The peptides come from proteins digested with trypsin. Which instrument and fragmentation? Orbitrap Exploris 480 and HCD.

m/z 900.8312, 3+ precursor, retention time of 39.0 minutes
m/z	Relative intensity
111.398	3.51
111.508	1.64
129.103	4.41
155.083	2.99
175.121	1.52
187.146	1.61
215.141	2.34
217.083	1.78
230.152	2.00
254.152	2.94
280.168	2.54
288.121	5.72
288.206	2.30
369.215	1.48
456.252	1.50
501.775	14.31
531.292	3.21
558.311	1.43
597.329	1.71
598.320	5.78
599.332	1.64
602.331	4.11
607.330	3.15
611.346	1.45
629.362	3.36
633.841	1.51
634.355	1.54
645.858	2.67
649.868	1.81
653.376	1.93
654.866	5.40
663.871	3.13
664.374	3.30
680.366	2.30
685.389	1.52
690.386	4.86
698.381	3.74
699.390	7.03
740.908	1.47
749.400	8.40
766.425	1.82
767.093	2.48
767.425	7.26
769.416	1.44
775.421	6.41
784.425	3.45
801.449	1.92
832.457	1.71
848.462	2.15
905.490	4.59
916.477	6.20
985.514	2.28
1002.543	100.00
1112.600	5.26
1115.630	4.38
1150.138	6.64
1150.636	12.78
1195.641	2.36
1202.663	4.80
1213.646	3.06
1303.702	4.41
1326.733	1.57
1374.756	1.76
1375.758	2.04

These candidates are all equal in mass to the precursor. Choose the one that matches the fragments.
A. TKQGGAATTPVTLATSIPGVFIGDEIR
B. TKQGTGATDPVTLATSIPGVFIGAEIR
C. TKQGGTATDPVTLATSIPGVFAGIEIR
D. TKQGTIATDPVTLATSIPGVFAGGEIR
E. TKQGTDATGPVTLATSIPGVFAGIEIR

Choice D, TKQGTIATDPVTLATSIPGVFAGGEIR. Per candidate, the matched b and y ions number 4 for A, 3 for B, 3 for C, 24 for D and 3 for E.

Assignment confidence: very strong, 99%
Annotated peaks: 1002.543: y10; 501.775: y10(2+); 749.400: y7; 699.390: b14(2+); 916.477: b9; 598.320: b12-H2O(2+); 288.121: int(ATD); 654.866: b13-H2O(2+); 1112.600: b11; 690.386: b14-H2O(2+); 1202.663: y12; 905.490: y9; 1303.702: y13; 1115.630: y11; 602.331: y6; 784.425: b8-NH3; 629.362: b6; 664.374: b13(2+) iso1; 531.292: y5; 607.330: b12(2+); 663.871: b13(2+); 1213.646: b12; 155.083: int(PG); 254.152: int(PGV); 1195.641: b12-H2O; 215.141: int(TI); 288.206: y2; 985.514: y10-NH3; 848.462: y8; 1375.758: y14 iso1; 230.152: b2; 801.449: b8; 217.083: int(TD); 1374.756: y14; 187.146: int(TI-CO); 1326.733: b13; 175.121: y1; 740.908: b15-H2O(2+); 558.311: y11(2+)